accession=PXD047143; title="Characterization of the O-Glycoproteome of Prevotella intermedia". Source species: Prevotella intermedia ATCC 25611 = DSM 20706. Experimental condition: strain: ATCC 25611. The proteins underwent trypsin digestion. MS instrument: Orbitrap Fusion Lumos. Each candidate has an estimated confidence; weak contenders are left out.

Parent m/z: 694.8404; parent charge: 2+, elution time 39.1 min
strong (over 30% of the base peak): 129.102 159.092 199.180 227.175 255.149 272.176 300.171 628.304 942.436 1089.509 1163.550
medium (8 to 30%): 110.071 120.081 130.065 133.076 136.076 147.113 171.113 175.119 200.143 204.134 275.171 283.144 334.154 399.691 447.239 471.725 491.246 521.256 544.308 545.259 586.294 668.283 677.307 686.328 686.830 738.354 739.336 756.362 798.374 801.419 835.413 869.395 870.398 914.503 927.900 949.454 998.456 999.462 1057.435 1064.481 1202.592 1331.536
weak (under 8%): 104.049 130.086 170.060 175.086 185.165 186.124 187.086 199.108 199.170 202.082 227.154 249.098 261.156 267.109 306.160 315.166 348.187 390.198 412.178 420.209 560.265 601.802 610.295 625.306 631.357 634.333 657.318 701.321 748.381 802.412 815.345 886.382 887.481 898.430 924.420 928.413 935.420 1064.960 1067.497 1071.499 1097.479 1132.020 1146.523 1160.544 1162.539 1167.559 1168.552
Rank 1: WLFWQHTDAGK (confidence 0.99)
Error: -0.8 ppm
Matched intensity: 48%
Precursor neutral mass: 1387.666 Da
Stretches of unproven order: none
Fragment ions: 110.071 immonium H, 120.081 immonium F, 129.102 y1-18, 130.086 y1-17, 147.113 y1, 159.092 immonium W, 186.124 y2-18, 204.134 y2, 272.176 a2, 275.171 y3, 300.171 b2, 306.160 internal FW-28, 334.154 internal FW, 390.198 y4, 447.239 b3, 471.725 y8^2, 491.246 y5, 545.259 y9^2, 601.802 y10^2, 610.295 y6-18, 628.304 y6, 686.328 parent-17^2, 686.830 parent-17^2+i, 738.354 y7-18, 739.336 y7-17, 756.362 y7, 898.430 b6, 942.436 y8, 1071.499 y9-18, 1089.509 y9, 1097.479 b8-17, 1202.592 y10